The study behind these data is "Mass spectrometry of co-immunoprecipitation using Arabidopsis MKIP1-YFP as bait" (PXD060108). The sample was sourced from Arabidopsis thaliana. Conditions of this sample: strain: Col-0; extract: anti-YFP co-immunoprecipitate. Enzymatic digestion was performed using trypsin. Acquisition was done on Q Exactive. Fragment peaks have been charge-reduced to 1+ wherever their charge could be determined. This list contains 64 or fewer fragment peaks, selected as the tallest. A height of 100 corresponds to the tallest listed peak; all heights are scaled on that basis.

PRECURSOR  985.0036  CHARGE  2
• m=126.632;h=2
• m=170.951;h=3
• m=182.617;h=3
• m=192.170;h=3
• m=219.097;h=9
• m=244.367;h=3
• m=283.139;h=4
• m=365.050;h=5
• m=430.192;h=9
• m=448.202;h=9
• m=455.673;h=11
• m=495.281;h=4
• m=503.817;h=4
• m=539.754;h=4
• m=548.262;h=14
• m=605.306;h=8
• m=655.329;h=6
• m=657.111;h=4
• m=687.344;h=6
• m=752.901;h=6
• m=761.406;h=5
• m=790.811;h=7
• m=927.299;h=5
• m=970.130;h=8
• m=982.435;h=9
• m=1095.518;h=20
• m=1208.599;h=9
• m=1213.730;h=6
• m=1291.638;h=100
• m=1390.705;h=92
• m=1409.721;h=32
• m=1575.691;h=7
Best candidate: HLSDPFGNNLLTVIAGTAE [high, 90%]
Formula: C87H137N23O29
Monoisotopic mass: 1967.9953 Da
Precursor mass error: -1.3 ppm
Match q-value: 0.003
Neutral mass: 1967.993 Da
Order not fixed by the main ion series: H1-N9, V13-I14, A15-T17, A18-E19
Peak annotations: 219.097 y2 | 430.192 y5-H2O | 448.202 y5 | 539.754 b10-NH3^2+ | 548.262 b10^2+ | 655.329 b12^2+ | 761.406 y8 | 982.435 b9 | 1095.518 b10 | 1208.599 b11 | 1291.638 b12-H2O | 1390.705 b13-H2O